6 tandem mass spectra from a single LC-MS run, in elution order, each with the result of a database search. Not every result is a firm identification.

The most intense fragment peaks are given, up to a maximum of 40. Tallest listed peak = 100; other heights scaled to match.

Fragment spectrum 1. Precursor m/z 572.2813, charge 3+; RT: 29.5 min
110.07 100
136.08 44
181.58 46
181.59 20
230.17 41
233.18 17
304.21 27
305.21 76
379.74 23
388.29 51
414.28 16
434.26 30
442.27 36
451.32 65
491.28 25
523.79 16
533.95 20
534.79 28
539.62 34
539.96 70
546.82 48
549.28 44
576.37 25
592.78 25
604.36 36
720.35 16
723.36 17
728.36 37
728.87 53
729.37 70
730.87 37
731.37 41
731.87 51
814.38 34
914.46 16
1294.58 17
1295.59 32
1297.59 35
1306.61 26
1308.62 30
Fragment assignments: {"Y immonium": 136.08, "y2^2": 304.21, "intact tag": 305.21, "b1": 434.26, "y1": 451.32, "y6-H3PO4^2": 534.79, "parent-H3PO4^3": 539.62, "b2": 549.28}
Candidates: {"(tmtpro)-EDYNS(ph)DRK(tmtpro)": "60%", "something unlisted": "40%"}

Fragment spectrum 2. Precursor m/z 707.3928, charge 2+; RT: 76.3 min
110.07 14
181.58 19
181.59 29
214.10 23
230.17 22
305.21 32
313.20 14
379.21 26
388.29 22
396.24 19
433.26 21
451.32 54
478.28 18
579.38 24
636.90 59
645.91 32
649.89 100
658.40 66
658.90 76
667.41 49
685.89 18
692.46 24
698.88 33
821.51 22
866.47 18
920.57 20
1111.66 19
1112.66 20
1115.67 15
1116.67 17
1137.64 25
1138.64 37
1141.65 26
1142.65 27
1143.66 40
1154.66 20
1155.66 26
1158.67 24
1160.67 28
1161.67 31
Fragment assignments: none made
Candidates: none found

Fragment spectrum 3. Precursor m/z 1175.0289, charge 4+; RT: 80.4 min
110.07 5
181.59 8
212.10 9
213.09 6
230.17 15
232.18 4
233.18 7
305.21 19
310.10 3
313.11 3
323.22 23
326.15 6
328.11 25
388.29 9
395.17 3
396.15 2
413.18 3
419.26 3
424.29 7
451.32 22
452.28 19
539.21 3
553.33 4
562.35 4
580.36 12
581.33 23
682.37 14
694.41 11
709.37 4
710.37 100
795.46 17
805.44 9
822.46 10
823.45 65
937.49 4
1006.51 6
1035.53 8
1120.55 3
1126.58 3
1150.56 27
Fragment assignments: none made
Candidates: unknown

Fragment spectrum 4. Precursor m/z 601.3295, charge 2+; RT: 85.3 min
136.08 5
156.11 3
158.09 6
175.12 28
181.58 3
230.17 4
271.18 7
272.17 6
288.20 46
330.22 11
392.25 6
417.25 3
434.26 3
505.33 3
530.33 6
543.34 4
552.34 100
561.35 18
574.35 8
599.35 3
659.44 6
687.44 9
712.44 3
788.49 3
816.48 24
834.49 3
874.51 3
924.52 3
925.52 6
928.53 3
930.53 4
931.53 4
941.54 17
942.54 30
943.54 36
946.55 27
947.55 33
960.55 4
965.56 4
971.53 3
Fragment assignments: {"y1-NH3": 158.09, "y1": 175.12, "y2-NH3": 271.18, "y2": 288.20, "b1": 392.25, "y3": 417.25, "b2": 505.33, "y4": 530.33, "parent-H3PO4^2": 552.34, "b3-H3PO4": 574.35, "y5-H3PO4": 599.35, "b4-H3PO4": 687.44, "y6-H3PO4": 712.44, "b5-H3PO4": 816.48}
Candidates: {"(tmtpro)-SLS(ph)IELR": "95%"}
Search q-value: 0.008 | Protein: Formate-nitrite transporter (PF3D7_0316600, O77389) | Residues: 302-308

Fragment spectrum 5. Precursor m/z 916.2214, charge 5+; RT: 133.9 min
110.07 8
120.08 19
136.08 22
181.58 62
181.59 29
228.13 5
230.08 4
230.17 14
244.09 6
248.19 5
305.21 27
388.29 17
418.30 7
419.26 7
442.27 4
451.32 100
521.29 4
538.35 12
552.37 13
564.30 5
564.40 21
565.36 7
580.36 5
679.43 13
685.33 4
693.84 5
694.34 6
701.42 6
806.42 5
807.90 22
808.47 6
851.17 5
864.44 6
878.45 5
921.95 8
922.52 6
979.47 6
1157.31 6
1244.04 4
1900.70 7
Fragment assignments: none made
Candidates: unassigned

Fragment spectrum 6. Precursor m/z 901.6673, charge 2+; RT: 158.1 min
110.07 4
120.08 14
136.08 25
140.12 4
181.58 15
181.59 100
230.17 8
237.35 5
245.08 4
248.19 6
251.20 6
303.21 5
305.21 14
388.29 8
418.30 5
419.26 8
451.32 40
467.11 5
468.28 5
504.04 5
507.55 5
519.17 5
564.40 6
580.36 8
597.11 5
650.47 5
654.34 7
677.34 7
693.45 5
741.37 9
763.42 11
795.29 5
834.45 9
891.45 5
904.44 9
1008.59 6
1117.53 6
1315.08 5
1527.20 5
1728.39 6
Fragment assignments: none made
Candidates: unassigned

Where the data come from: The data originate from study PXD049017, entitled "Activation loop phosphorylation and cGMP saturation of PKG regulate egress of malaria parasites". Organism: Plasmodium falciparum 3D7. Experimental condition: strain: 3D7; material: schizonts; treatment: compound 2 for 2 h then washout for 15 min; extract: phosphopeptides (SMOAC TiO2 and Fe-NTA), high pH reversed-phase fraction; tmt mix: PKG-GFP control, pkg T695A and pkg T695E lines (rapamycin treated), 3 biological x 2 technical replicates; fraction: 4. The proteins had been digested by trypsin. Run on Orbitrap Eclipse, fragmented with HCD.